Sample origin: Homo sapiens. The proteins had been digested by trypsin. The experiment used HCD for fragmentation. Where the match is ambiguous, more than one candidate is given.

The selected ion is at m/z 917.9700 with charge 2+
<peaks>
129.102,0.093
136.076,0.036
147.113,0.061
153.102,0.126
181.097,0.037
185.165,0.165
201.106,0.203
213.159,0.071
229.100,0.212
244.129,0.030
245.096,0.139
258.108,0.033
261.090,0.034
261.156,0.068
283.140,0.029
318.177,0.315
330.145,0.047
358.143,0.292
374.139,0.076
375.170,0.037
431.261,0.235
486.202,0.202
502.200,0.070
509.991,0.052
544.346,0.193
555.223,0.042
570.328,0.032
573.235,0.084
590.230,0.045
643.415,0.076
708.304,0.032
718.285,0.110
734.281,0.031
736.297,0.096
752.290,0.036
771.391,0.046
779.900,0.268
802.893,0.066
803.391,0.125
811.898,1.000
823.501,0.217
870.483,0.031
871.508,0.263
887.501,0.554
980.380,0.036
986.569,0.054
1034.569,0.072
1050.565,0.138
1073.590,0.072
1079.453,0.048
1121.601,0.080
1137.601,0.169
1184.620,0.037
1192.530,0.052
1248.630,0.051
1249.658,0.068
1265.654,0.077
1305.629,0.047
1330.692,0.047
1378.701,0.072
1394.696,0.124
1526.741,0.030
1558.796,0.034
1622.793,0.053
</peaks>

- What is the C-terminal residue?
  Lysine, K.

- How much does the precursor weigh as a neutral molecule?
  It is 1833.925 Da, since (m/z − 1.00728) × 2 gives that value.

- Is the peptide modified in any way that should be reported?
  Yes, list oxidation on M10.

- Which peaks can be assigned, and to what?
  y1 at 147.113; y2 at 261.156; y3 at 318.177; y4 at 431.261; y5 at 544.346; y6 at 643.415; y8 at 887.501; y9 at 1050.565; y10 at 1137.601; y11 at 1265.654; y12 at 1394.696; y14 at 1622.793; y14 2+ at 811.898; b2 at 213.159; b10 at 1192.530; y1-H2O at 129.102; y2-NH3 at 244.129; y8-CH4SO at 823.501; y8-NH3 at 870.483; y9-CH4SO at 986.569; y11-NH3 at 1248.630; y12-CH4SO at 1330.692; y14-CH4SO at 1558.796; y14-CH4SO 2+ at 779.900; y14-H2O 2+ at 802.893; y14-NH3 2+ at 803.391; a2 at 185.165; PM-CO internal at 201.106; PM internal at 229.100; PM[Oxidation] internal at 245.096; EQ internal at 258.108; ME internal at 261.090; PME internal at 358.143; PMEQ internal at 486.202; PM[Oxidation]VLL internal at 570.328; PMEQS internal at 573.235; PMEQSY internal at 736.297; immonium Y at 136.076

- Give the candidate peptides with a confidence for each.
  IVPMEQSYPM[Oxidation]VLLGNK
Match confidence: strong, 90%

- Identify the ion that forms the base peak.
  The peak at m/z 811.898 belongs to y14 2+, i.e. the last 14 residues (PMEQSYPMVLLGNK), charge 2+.

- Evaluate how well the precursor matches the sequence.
  We calculate m/z 917.9757, so the error is -6.2 ppm.

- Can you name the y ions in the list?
  y1, y2, y3, y4, y5, y6, y8, y9, y10, y11, y12 and y14.